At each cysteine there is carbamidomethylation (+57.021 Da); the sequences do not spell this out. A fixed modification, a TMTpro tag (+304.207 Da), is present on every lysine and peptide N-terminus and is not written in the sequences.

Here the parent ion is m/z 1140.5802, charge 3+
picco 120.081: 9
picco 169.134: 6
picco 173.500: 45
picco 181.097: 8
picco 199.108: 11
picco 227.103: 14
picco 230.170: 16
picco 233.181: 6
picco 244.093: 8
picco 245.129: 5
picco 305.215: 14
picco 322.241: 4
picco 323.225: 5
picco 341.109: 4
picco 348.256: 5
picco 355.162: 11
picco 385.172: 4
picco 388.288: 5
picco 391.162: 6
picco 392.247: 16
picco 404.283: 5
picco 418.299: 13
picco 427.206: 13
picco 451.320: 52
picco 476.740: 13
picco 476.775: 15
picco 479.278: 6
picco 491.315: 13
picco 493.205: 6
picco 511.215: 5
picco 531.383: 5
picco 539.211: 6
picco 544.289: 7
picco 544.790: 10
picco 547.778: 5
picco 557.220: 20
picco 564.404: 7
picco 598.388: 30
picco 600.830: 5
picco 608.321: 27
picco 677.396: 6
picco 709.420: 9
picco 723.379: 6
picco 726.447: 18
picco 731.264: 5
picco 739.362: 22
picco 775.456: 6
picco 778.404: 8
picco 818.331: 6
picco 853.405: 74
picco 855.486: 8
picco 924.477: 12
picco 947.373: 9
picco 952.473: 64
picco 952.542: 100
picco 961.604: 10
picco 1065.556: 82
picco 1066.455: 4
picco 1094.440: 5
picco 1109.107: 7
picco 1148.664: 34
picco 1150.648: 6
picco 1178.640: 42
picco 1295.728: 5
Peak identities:
ion	m/z
y(1) +K	451.320
y(2) +F	598.388
y(3) +Q	726.447
y(4) +E	855.486
y(5) +P	952.542
y(5)^2	476.775
y(7) +PV	1148.664
y(8) +F	1295.728
b(1) +S	392.247
b(2) +S	479.278
b(3) +E	608.321
b(4) +M	739.362
b(5) +N	853.405
b(6) +V	952.473
b(7) +L	1065.556
b(8) +I	1178.640
y(3)-NH3	709.420
a(6)	924.477
a(8)	1150.648
int PT-H2O	181.097
int PT	199.108
int PE	227.103
int NE	244.093
int FP	245.129
int PEQ	355.162
int PTEG	385.172
int FNE	391.162
int PTEGGD	557.220
immonium F	120.081
whole tag	305.215
Top hit: SSEMNVLIPTEGGDFNEFPVPEQFK
Reliability: 99%
Mods: only the fixed ones | Monoisotopic mass: 3418.7252 Da | Precursor mass error: -1.9 ppm | Intensity explained: 72% | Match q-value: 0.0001 | Protein match: Adenylyl cyclase-associated protein 1 (Cap1, Q08163) | Organism: Rattus norvegicus | Observed mass: 3418.719 Da

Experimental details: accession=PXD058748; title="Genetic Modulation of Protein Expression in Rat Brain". The sample is from Rattus norvegicus. Recorded for this sample: material: whole brain. Protease: trypsin. The spectra come from Orbitrap Fusion, and fragmentation was by HCD.